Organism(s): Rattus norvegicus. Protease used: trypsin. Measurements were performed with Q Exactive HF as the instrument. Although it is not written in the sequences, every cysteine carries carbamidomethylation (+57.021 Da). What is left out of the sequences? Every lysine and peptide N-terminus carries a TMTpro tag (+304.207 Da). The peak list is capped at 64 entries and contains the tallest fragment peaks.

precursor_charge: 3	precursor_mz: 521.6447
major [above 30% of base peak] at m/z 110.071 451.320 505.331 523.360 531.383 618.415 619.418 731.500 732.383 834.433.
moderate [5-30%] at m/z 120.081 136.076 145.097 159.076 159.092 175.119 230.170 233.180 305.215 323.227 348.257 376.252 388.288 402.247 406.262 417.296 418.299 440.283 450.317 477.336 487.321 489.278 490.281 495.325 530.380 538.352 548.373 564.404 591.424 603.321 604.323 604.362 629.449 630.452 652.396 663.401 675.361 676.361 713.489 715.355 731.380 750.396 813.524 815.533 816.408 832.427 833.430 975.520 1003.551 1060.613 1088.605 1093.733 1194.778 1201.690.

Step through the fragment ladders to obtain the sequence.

The precursor m/z of 521.6447 at charge 3+ translates to a neutral mass of 1561.912 Da.

y ions: C-terminus first, starting mass water plus a proton (19.018):
y1 175.119: +156.101 = R
y(n) 402.247: +227.128 = a gap that could be A + R, or L/I + N, or Q + V
y(n) 489.278: +87.031 = S
y(n) 603.321: +114.043 = N
y(n) 731.380: +128.059 = a gap that could be Q, or A + G
y(n) 832.427: +101.047 = T
Spacing between the final y ion and MH+: 730.49 = an open gap

b ladder (N-terminus first), start = proton (1.007):
b1 406.262: +405.255 = T with the terminal +304.21
b2 505.331: +99.069 = V
b3 618.415: +113.084 = L/I
b4 731.500: +113.085 = L/I

From these steps alone: TVLLT<128.059>NS<227.128>R. Each L may be isoleucine.

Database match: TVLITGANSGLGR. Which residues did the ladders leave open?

128.059: GA, 128.059 by calculation
227.128: GLG, 227.127 by calculation
The peptide's calculated mass is 1561.911 Da.

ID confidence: firm, 99%
Annotated peaks:
y1 175.119
whole tag 305.215
y4 402.247
b1 406.262
a2 477.336
b2-H2O 487.321
y5 489.278
b2 505.331
y6 603.321
b3 618.415
b4-H2O 713.489
y8 731.380
b4 731.500
y9 832.427